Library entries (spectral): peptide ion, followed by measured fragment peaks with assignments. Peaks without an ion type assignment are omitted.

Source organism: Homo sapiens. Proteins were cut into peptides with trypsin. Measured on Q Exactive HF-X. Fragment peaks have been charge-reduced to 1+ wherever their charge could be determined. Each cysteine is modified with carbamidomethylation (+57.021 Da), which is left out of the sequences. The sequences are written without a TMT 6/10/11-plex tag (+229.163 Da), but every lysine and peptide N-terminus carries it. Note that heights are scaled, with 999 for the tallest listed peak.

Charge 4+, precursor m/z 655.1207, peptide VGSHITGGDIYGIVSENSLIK
102.055	75	immonium E
110.072	140	immonium H
136.076	284	immonium Y
173.129	24	internal SL-CO
189.088	31	internal SE-CO
199.072	32	internal SE-H2O
201.124	29	internal SL
202.083	29	internal NS
217.083	59	internal SE
226.083	23	internal EN-H2O
230.171	426	whole tag
244.094	50	internal EN
313.115	26	internal SEN-H2O
331.126	70	internal SEN
376.277	469	y1
386.261	28	b2
473.294	43	b3
489.362	344	y2
582.358	78	a4
602.447	85	y3
610.354	206	b4
689.479	55	y4
723.438	136	b5
803.523	38	y5
824.486	94	b6
881.508	28	b7
938.529	45	b8
1035.547	36	b9-H2O
1053.557	999	b9
1138.646	143	a10
1166.642	233	b10
1301.708	25	a11
1329.705	70	b11
1368.722	24	b12-H2O
1386.727	308	b12
ID confidence: almost certain, 99%

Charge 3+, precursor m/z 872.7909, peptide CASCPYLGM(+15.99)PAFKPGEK
133.043	42	immonium C(cam)
136.076	55	immonium Y
169.098	40	internal PA
230.171	999	whole tag
233.129	124	internal PY-CO
261.124	62	internal PY
362.207	96	a1
376.277	217	y1
390.202	195	b1
433.244	55	a2
461.239	136	b2
520.277	32	a3
548.272	135	b3
562.341	46	y3
659.395	806	y4
673.426	89	internal PAFK
680.307	148	a4
690.292	84	b4-H2O
708.302	409	b4
805.356	57	b5
940.424	133	a6
968.419	232	b6
1016.654	163	y5
1053.508	43	a7
1081.503	131	b7
1138.525	163	b8
1163.722	113	y6
1221.559	71	b9-CH4SO
1234.760	42	y7
1331.812	545	y8
1414.849	73	y9-CH4SO
1471.872	128	y10-CH4SO
1584.956	54	y11-CH4SO
1845.075	79	y13-CH4SO
1893.981	128	b13-CH4SO
ID confidence: almost certain, 99%

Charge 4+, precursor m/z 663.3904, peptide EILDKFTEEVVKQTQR
101.071	42	immonium Q
102.055	53	immonium E
120.081	106	immonium F
158.093	25	y1-NH3
175.120	183	y1
230.171	365	whole tag
331.219	40	a1
359.214	93	b1
404.226	23	y3
472.297	65	b2
532.285	22	y4
585.382	33	b3
700.410	130	b4
988.614	26	y6
1057.669	73	b5
1087.683	55	y7
1204.739	45	b6
1216.726	32	y8
1305.784	33	b7
1434.829	53	b8
1446.811	75	y10
1535.879	28	a9
1545.873	27	b9-H2O
1563.872	126	b9
1593.888	21	y11
1951.145	166	y12
2119.272	52	b12
2292.343	42	y15
2650.548	999	parent
ID confidence: almost certain, 99%

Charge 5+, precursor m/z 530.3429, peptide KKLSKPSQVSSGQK
101.071	33	immonium Q
230.171	260	whole tag
244.158	26	y2-NH3(2+)
376.277	321	y1
487.309	76	y2-NH3
504.336	68	y2
544.329	50	y3-NH3
561.357	128	y3
631.359	15	y4-NH3
735.422	85	y5
1474.067	57	a5
1502.062	90	b5
1658.150	32	a7
1686.149	185	b7
1786.212	854	a8
1796.195	87	b8-H2O
1814.208	999	b8
1885.283	204	a9
1913.278	248	b9
1972.312	71	a10
1982.297	251	b10-H2O
2000.308	140	b10
2059.342	31	a11
2069.327	53	b11-H2O
2087.343	23	b11
2144.364	35	b12
ID confidence: almost certain, 99%

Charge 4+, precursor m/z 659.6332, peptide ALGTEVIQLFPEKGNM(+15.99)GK
101.071	88	immonium Q
120.081	202	immonium F
230.171	560	whole tag
301.208	55	b1
376.276	88	y1
414.293	60	b2
433.299	83	y2
554.351	59	b4-H2O
572.362	117	b4
683.394	108	b5-H2O
687.400	69	y5-CH4SO
701.405	995	b5
772.479	58	a6
800.474	792	b6
913.559	208	b7
1041.616	120	b8
1044.661	99	y6-CH4SO
1173.704	71	y7-CH4SO
1270.755	999	y8-CH4SO
1334.753	512	y8
1417.824	353	y9-CH4SO
1481.822	134	y9
1530.911	114	y10-CH4SO
1594.907	66	y10
ID confidence: almost certain, 99%

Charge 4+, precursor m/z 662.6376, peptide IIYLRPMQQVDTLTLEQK
101.071	94	immonium Q
102.055	81	immonium E
104.053	85	immonium M
136.076	269	immonium Y
187.145	204	internal TL-CO
197.129	53	internal TL-H2O
215.140	125	internal TL
217.082	55	internal DT
230.171	757	whole tag
243.135	48	internal LE
315.260	97	a1
343.255	215	b1
376.277	663	y1
456.339	95	b2
487.309	209	y2-NH3
504.336	459	y2
619.402	54	b3
633.379	363	y3
746.464	95	y4
847.512	55	y5
871.564	49	b5-NH3
888.589	60	b5
1116.683	79	b7
1244.742	194	b8
1344.804	140	a9
1372.800	365	b9
1443.876	70	a10
1471.871	150	b10
1586.897	999	b11
1659.952	107	a12
1669.935	221	b12-H2O
1687.945	418	b12
1773.036	59	a13
1801.030	112	b13
1884.066	264	b14-H2O
1902.075	46	b14
ID confidence: almost certain, 99%